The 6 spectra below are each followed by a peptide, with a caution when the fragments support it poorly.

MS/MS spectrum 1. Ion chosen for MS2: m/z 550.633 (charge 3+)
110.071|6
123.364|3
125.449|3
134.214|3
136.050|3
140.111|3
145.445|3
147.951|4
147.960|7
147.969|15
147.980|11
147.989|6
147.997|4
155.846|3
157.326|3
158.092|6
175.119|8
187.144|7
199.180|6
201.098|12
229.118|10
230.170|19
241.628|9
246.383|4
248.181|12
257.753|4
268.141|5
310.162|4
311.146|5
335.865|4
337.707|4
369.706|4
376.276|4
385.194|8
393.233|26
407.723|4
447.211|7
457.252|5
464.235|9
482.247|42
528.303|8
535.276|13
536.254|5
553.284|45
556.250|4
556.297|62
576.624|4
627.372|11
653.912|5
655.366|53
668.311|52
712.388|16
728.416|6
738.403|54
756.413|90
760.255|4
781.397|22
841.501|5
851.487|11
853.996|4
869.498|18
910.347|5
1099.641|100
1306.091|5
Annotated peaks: y1 (175.119); y3 (385.194); y4 (482.247); y4++ (241.628); y5 (553.284); y6 (668.311); y7 (781.397); b1 (393.233); b2 (556.297); b3 (655.366); b4 (756.413); b5 (869.498); y1-NH3 (158.092); y2-H2O (310.162); y2-NH3 (311.146); y4-H2O (464.235); y5-NH3 (536.254); b5-H2O (851.487); a2 (528.303); a3 (627.372); a4 (728.416); a5 (841.501); internal-ID (229.118); imm(H) (110.071); whole tag (230.170)
Candidates:
- [TMT6plex]-YYVTIIDAPGH[Oxidation]R	moderate, 70%
- another sequence or form	very weak, 30%

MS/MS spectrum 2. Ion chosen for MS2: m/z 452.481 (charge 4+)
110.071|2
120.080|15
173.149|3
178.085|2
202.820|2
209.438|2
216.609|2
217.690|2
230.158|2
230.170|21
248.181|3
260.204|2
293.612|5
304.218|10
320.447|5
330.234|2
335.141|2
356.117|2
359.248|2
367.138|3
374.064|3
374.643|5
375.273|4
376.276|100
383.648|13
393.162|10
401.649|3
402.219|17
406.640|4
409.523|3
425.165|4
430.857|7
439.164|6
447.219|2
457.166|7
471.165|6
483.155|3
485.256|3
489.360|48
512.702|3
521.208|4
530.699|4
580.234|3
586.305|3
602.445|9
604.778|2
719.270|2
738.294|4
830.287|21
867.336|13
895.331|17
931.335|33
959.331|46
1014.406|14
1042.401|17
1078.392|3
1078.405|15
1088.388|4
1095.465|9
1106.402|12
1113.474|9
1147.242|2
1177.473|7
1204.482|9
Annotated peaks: y1 (376.276); y2 (489.360); y3 (602.445); b2 (402.219); b5 (830.287); b6 (959.331); b7 (1106.402); y1-NH3 (359.248); b3-CH4SO (485.256); b6-CH4SO (895.331); b7-CH4SO (1042.401); b7-H2O (1088.388); a6 (931.335); a7 (1078.405); imm(F) (120.080); whole tag (230.170)
Candidates:
- [TMT6plex]-GDM[Oxidation]ENEFVLIK[TMT6plex] plus a calcium ion in place of two protons (+37.947 Da), site not determined	strong, 90%

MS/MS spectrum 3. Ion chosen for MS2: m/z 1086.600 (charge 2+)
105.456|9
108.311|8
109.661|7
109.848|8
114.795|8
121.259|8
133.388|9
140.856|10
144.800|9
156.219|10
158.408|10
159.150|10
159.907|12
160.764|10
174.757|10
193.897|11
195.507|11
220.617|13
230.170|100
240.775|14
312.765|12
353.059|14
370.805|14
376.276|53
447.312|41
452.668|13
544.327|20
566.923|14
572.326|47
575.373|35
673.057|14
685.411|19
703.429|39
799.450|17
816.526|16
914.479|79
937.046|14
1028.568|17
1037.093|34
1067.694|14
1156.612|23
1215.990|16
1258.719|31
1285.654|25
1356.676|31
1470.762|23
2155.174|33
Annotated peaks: y1 (376.276); y2 (447.312); y3 (575.373); y4 (703.429); y5 (816.526); y9 (1258.719); b2 (572.326); b3 (685.411); b4 (799.450); b5 (914.479); b7 (1156.612); b8 (1285.654); b9 (1356.676); y11-NH3 (1470.762); a2 (544.327); whole tag (230.170)
Candidates:
- [TMT6plex]-NK[Succinyl]LNDLEEALQQAK[TMT6plex]	strong, 90%
Chemical formula: C88[13C]8H160N22[15N]2O32 | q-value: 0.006 | Order not shown by the fragments: N1-K2, L6-E7

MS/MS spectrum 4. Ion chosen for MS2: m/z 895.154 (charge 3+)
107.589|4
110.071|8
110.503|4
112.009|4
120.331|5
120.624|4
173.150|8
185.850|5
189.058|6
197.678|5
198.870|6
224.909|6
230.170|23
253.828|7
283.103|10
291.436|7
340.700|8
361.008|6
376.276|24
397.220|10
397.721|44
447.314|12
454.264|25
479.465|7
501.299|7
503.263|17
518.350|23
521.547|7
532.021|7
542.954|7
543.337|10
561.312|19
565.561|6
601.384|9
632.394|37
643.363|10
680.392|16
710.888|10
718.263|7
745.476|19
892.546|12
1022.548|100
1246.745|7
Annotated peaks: y1 (376.276); y2 (447.314); y3 (518.350); y4 (632.394); y5 (745.476); y6 (892.546); b3 (543.337); b4 (680.392); b4++ (340.700); b5++ (397.721); b6++ (454.264); b7 (1022.548); b8++ (561.312); b11++ (710.888); b7-NH3++ (503.263); imm(H) (110.071); whole tag (230.170)
Candidates:
- [TMT6plex]-LGE[Methyl]HNIDVLEGNEQFINAAK[TMT6plex]	strong, 85%
- another sequence or form	very weak, 15%
Chemical formula: C113[13C]8H193N29[15N]2O37 | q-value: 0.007 | Order not shown by the fragments: L1-E3, L9-G11, N12-Q14

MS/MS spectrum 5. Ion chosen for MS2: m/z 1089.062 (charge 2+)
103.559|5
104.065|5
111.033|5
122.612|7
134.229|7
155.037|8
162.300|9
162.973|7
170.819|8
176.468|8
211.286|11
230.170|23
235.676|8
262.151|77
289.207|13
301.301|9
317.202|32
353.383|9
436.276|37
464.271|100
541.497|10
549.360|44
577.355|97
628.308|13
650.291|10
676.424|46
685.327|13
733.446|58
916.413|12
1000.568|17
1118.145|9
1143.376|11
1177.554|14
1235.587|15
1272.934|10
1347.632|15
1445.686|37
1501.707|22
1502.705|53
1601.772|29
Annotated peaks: y2 (262.151); y6 (628.308); y7 (685.327); y12 (1177.554); y14 (1347.632); y16 (1501.707); b1 (317.202); b2 (464.271); b3 (577.355); b4 (676.424); b5 (733.446); b8 (1000.568); a1 (289.207); a2 (436.276); a3 (549.360); whole tag (230.170)
Candidates:
- [TMT6plex]-SFIVGPP[Oxidation]GPP[Oxidation]GPQGPPGDSR	moderate, 65%
- another sequence or form	very weak, 35%

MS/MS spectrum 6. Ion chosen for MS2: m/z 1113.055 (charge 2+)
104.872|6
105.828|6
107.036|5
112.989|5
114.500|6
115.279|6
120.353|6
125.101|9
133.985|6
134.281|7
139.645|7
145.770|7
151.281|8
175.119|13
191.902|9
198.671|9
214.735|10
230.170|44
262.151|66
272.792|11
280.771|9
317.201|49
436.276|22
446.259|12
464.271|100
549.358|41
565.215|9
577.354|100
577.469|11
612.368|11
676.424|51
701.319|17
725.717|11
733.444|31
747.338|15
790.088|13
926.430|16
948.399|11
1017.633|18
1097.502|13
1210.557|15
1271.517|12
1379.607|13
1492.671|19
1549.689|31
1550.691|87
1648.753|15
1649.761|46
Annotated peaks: y1 (175.119); y2 (262.151); y7 (701.319); y9 (926.430); y14 (1379.607); y15 (1492.671); y16 (1549.689); y17 (1648.753); b1 (317.201); b2 (464.271); b3 (577.354); b4 (676.424); b5 (733.444); b2-H2O (446.259); a2 (436.276); a3 (549.358); whole tag (230.170)
Candidates:
- [TMT6plex]-SFIVGP[Oxidation]P[Oxidation]GP[Oxidation]P[Oxidation]GPQGPP[Oxidation]GDSR	moderate, 65%
- another sequence or form	very weak, 35%

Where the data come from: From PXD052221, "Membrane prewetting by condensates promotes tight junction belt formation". Sample origin: Canis lupus familiaris. The digest was prepared with trypsin. Acquired on Orbitrap Fusion Lumos.